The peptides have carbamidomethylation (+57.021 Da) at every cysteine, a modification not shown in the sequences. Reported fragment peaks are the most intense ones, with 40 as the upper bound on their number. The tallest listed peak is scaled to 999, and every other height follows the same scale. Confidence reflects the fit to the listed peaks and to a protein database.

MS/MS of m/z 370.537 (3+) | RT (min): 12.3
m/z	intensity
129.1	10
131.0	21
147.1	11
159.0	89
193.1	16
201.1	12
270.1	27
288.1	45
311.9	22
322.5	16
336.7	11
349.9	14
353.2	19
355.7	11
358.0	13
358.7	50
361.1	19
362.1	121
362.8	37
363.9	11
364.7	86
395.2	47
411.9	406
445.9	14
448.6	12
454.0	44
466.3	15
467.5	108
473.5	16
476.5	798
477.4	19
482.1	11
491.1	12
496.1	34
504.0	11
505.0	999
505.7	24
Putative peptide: TGEVTRVGYK - almost certain, 99%
Modified residues: none
Calculated monoisotopic mass: 1108.5877 Da
Explained intensity: 84%
Bonds covered: 4 of 9
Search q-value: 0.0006
From protein: Large ribosomal subunit protein uL24 (rplX, P0CI78)
Position in protein: 75-84
Protein's organism: Bacillus subtilis
Precursor neutral mass: 1108.589 Da
Stretches of unproven order: T5-K10
Annotation: 131.0 is a(2), 159.0 is b(2), 270.1 is b(3)-H2O, 288.1 is b(3), 362.1 is y(6) 2+, 364.7 is parent-H2O 3+, 411.9 is y(7) 2+, 467.5 is y(8)-H2O 2+, 476.5 is y(8) 2+, 505.0 is y(9) 2+

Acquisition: Taxonomy: Bacillus subtilis subsp. subtilis str. 168. Sample conditions: strain: 168 trp+; material: cells (intracellular proteins); extract: Lys-C digest; method: LTQ Orbitrap Elite, CID. Method used for fragmentation: CID. Fragments were measured at unit resolution, so match them within 0.5 m/z.